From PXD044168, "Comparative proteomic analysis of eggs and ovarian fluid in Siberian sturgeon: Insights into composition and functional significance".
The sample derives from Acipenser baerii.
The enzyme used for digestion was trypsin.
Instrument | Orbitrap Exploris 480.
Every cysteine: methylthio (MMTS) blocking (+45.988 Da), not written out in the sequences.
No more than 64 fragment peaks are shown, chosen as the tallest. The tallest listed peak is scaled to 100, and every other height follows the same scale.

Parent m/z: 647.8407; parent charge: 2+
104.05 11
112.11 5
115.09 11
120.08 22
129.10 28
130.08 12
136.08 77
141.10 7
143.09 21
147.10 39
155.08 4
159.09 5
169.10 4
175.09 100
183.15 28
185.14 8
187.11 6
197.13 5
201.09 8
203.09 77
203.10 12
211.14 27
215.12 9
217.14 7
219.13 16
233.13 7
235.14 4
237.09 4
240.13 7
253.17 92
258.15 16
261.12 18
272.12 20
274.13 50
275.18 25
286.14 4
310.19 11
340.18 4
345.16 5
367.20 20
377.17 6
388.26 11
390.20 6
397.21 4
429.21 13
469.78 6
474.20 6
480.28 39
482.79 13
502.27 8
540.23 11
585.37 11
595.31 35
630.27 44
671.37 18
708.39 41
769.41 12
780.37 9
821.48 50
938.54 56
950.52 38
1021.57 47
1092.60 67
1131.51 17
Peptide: AMAAELIDLGYK
Posterior probability: 0.99
Alternatives: none
PTMs: none; Precursor error: +2.3 ppm; Bond coverage: 8 of 11; Residues the ladder does not order: A1-M2, G10-K12
Fragment ions: 104.05: imm M | 129.10: y1-H2O | 136.08: imm Y | 175.09: a2 | 201.09: internal AE | 203.09: b2 | 272.12: internal AAE | 274.13: b3 | 286.14: internal DLG | 345.16: b4 | 367.20: y3 | 474.20: b5 | 480.28: y4 | 502.27: y9-H2O²⁺ | 595.31: y5 | 708.39: y6 | 821.48: y7 | 950.52: y8 | 1021.57: y9 | 1092.60: y10